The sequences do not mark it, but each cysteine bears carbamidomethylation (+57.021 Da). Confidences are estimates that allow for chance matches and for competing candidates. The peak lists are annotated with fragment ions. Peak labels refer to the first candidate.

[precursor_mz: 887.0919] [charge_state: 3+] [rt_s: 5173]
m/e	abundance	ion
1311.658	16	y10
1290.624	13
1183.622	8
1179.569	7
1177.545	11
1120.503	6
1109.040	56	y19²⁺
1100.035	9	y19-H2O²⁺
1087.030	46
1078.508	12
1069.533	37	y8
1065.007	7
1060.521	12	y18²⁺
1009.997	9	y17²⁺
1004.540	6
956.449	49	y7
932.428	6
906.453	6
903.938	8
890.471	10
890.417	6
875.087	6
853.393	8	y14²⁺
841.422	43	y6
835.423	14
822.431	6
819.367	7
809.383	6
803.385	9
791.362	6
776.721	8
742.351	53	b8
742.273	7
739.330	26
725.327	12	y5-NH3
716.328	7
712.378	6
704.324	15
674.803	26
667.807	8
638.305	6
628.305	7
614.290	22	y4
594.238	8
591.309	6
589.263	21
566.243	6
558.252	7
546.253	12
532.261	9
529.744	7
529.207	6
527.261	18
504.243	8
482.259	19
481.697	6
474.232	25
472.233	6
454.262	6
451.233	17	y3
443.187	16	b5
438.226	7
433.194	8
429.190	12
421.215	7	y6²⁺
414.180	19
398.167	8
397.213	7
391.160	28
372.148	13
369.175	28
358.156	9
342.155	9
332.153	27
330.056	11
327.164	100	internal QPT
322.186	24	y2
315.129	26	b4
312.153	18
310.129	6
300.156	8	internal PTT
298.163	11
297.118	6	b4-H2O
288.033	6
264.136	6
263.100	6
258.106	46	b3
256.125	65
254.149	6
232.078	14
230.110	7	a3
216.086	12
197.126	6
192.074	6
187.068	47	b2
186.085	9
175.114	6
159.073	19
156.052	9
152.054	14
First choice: DAAGQPTTLVVAADEILDVQYEFR plus a potassium ion in place of a proton (+37.956 Da), site not determined 0.90
Protein: Tail fibre protein (gp40, A9J7D0)
Organism: Pseudomonas phage
Precursor neutral mass: 2658.254 Da

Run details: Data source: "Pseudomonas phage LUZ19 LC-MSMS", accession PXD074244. The origin of the sample is Pseudomonas phage LUZ19. Proteolysis: trypsin. Analysis was carried out on impact II.